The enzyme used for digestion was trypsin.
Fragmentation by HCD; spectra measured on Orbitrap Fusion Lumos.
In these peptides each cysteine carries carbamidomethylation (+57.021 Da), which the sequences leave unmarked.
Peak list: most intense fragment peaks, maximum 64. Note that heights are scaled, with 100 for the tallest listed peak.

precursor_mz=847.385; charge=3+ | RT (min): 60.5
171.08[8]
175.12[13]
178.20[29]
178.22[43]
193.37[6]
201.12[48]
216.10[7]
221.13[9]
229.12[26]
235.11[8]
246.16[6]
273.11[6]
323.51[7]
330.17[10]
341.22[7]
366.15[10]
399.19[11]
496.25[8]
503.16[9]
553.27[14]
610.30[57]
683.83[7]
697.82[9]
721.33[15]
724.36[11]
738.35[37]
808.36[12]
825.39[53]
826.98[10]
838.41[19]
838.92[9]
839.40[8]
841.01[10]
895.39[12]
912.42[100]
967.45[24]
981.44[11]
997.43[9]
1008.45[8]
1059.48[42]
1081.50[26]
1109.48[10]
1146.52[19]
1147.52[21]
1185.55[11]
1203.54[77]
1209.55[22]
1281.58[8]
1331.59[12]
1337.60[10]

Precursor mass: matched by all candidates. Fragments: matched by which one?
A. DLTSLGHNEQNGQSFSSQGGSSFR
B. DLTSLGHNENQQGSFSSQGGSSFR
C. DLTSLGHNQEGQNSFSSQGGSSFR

Option B.

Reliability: 99%
What each peak is: 175.12 is y1, 496.25 is y4, 553.27 is y5, 610.30 is y6, 738.35 is y7, 825.39 is y8, 912.42 is y9, 1059.48 is y10, 1146.52 is y11, 1203.54 is y12, 1331.59 is y13, 229.12 is b2, 330.17 is b3, 724.36 is b7, 838.41 is b8, 967.45 is b9, 1081.50 is b10, 1209.55 is b11, 1337.60 is b12, 697.82 is b13++, 721.33 is y7-NH3, 808.36 is y8-NH3, 895.39 is y9-NH3, 1185.55 is y12-H2O, 997.43 is y19-NH3++, 1147.52 is y22-H2O++, 399.19 is b4-H2O, 201.12 is a2, 235.11 is internal SF